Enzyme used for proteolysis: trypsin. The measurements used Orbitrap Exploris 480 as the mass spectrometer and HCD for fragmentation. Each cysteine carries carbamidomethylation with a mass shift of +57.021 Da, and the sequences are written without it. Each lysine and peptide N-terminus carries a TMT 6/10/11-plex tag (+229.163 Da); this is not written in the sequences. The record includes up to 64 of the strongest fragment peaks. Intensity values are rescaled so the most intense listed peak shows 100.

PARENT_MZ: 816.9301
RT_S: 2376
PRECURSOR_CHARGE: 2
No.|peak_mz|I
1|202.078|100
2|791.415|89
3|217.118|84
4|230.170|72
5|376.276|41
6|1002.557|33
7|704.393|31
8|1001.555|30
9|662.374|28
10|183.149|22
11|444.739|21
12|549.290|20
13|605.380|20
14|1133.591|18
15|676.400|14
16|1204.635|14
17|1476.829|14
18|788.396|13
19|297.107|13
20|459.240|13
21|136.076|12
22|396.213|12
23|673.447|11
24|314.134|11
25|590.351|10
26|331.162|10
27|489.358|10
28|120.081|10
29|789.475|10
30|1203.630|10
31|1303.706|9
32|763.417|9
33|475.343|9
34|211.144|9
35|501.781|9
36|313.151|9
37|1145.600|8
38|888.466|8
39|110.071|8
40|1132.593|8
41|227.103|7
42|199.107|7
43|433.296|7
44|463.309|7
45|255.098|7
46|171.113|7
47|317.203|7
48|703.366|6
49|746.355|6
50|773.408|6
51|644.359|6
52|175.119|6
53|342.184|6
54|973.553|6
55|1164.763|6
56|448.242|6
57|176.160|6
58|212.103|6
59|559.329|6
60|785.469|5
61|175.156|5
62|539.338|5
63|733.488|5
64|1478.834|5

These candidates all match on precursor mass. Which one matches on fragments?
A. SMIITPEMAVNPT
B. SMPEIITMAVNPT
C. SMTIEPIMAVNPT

Choice C (SMTIEPIMAVNPT). Counting the matched b and y ions gives 7 for A, 7 for B and 11 for C.

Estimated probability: 0.99
Annotation:
217.12  y(2)+ +PT
331.16  y(3)+ +N
317.20  b(1)+ +S
448.24  b(2)+ +M
549.29  b(3)+ +T
662.37  b(4)+ +I
791.42  b(5)+ +E
888.47  b(6)+ +P
1001.56  b(7)+ +I
1132.59  b(8)+ +M
1203.63  b(9)+ +A
199.11  y(2)-H2O+
313.15  y(3)-H2O+
314.13  y(3)-NH3+
644.36  b(4)-H2O+
773.41  b(5)-H2O+
763.42  a(5)+
973.55  a(7)+
342.18  int(PIM)
230.17  cleaved tag
1002.56  b(7)+ isotope
1204.64  b(9)+ isotope